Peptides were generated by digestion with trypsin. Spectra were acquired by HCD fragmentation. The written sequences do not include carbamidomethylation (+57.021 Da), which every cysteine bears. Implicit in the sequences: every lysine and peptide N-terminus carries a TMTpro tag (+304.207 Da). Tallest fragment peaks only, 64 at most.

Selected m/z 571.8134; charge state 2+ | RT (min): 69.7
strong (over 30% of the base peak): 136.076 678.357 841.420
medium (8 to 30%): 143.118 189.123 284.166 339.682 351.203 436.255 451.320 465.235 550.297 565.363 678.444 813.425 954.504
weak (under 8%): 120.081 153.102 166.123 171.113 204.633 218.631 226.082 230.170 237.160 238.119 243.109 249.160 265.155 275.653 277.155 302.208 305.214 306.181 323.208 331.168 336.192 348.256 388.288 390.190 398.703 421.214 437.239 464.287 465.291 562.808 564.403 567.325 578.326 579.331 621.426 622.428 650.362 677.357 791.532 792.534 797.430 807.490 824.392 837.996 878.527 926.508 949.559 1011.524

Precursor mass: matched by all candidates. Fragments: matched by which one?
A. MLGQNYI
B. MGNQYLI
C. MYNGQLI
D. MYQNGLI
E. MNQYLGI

E
How many b and y ions does each candidate match? 2 for A, 3 for B, 2 for C, 4 for D and 8 for E.

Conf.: 98%
Interpreted peaks: 136.076: imm(Y); 171.113: y2-H2O; 189.123: y2; 243.109: int. NQ; 249.160: int. YL-CO; 277.155: int. YL; 302.208: y3; 305.214: whole tag; 436.255: b1; 550.297: b2; 562.808: precursor-H2O 2+; 650.362: a3; 678.357: b3; 813.425: a4; 824.392: b4-NH3; 841.420: b4; 926.508: a5; 954.504: b5; 1011.524: b6